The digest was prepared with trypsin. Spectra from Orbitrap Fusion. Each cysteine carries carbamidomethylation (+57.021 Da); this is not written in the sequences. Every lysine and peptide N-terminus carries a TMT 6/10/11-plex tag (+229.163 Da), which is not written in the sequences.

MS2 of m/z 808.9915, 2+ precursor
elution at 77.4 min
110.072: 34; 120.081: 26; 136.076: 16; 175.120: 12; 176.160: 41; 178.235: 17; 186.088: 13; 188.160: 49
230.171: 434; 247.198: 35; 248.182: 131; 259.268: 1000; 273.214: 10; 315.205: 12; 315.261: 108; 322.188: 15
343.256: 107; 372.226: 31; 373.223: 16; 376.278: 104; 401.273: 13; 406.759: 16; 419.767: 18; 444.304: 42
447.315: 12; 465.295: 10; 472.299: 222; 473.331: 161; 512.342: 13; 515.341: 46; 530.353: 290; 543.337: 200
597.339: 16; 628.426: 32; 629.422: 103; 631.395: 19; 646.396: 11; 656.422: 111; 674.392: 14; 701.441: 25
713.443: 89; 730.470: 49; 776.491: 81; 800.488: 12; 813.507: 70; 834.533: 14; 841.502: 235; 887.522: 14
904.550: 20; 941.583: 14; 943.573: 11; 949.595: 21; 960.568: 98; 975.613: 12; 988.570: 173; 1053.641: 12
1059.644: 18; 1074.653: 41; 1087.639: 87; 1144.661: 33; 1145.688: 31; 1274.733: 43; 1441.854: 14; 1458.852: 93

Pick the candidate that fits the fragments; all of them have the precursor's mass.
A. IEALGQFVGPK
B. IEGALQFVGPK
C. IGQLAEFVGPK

(A)

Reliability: 0.99
Fragment annotation: y1 = 376.278, y2 = 473.331, y3 = 530.353, y4 = 629.422, y5 = 776.491, y6 = 904.550, y8 = 1074.653, y9 = 1145.688, y10 = 1274.733, b1 = 343.256, b2 = 472.299, b3 = 543.337, b4 = 656.422, b5 = 713.443, b6 = 841.502, b7 = 988.570, b8 = 1087.639, b9 = 1144.661, y3-H2O = 512.342, y6-NH3 = 887.522, a1 = 315.261, a2 = 444.304, a3 = 515.341, a4 = 628.426, a6 = 813.507, a8 = 1059.644, precursor-NH3++ = 800.488, GQ internal = 186.088, Imm-F = 120.081, tag ion = 230.171